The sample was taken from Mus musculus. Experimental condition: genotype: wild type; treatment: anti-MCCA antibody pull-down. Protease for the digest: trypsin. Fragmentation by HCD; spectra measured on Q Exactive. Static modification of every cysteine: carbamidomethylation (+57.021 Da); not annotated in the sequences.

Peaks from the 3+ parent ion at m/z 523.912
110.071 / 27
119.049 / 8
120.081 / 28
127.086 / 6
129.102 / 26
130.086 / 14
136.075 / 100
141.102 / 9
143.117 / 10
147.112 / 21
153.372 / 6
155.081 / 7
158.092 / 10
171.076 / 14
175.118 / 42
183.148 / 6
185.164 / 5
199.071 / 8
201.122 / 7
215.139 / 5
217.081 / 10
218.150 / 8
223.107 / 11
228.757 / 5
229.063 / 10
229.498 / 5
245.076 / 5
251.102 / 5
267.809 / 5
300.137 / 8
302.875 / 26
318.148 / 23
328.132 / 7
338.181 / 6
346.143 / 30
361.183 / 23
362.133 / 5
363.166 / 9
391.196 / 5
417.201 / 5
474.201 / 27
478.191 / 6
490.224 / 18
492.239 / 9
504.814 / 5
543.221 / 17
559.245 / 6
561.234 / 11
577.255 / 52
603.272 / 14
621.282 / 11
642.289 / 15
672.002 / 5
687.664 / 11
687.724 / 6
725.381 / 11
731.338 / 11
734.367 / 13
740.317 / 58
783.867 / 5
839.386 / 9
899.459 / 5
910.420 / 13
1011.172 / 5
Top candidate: (ac)-M(ox)GVQSVAVYSEADR (very high)
Modified residues: acetylation on the N-terminus and oxidation on M1
Theoretical neutral mass: 1568.7141 Da
Explained intensity: 57%
Protein: Methylcrotonoyl-CoA carboxylase subunit alpha, mitochondrial (Mccc1, Q99MR8)
Residues: 67-80
Precursor neutral mass: 1568.714 Da
Fragment annotation: y1 = 175.12; y3 = 361.18; y4 = 490.22; y5 = 577.26; y6 = 740.32; y7 = 839.39; y8 = 910.42; b3 = 346.14; b4 = 474.20; b5 = 561.23; b7 = 731.34; y1-NH3 = 158.09; y5-H2O = 559.25; b2-H2O = 229.06; b3-H2O = 328.13; b5-H2O = 543.22; b6-H2O = 642.29; a3 = 318.15; int SE-H2O = 199.07; int SE = 217.08; int YS-CO = 223.11; int YS = 251.10; imm. Y = 136.08